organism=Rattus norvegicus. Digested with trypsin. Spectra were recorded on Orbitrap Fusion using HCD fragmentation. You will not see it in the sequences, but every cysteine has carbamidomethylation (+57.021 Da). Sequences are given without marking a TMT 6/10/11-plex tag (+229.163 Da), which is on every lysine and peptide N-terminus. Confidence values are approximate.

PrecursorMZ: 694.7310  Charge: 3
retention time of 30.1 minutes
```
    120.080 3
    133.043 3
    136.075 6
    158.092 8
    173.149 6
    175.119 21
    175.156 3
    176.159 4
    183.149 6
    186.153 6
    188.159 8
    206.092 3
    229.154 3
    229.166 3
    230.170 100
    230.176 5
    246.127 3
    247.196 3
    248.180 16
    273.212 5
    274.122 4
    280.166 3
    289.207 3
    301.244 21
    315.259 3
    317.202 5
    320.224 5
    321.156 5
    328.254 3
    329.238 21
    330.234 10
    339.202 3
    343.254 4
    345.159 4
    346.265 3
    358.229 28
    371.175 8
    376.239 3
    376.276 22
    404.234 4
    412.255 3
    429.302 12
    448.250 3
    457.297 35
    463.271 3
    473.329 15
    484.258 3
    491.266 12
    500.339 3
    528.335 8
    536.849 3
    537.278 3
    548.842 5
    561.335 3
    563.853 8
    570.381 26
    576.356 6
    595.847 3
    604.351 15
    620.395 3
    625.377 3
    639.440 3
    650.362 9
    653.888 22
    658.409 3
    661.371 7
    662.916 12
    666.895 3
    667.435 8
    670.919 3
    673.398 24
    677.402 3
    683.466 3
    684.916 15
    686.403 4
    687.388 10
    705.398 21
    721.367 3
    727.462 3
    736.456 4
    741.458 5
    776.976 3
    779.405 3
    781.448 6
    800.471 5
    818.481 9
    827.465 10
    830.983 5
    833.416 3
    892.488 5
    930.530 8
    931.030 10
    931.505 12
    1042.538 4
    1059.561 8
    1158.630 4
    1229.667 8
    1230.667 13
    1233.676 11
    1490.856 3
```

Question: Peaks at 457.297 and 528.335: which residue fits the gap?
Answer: Gap 71.038: alanine (A), residue mass 71.037.

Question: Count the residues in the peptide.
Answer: 14 residues.

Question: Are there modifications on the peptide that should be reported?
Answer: Yes, the peptide bears oxidation on M6.

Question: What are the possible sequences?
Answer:
  QVAGTM[Oxidation]KLELAQYR	99%

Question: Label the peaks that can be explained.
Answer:
cleaved tag	230.170
b2	457.297
b1	358.229
prec-CH4SO+++	673.398
y1	175.119
a2	429.302
a1	330.234
y5	650.362
b3	528.335
y1-NH3	158.092
immonium Y	136.075
y7	892.488
y2-NH3	321.156
b5	686.403
a5	658.409
y4	537.278
y8++	625.377
a3	500.339
y6	779.405
y11-CH4SO	1490.856
b7++	595.847

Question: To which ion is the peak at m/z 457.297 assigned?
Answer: You are looking at b2 at m/z 457.297, which corresponds to the first 2 residues (QV), charge 1+.

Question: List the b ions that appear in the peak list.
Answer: b1, b2, b3, b5 and b7.

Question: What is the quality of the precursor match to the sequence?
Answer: With a calculated m/z of 694.7309, the error comes to +0.1 ppm.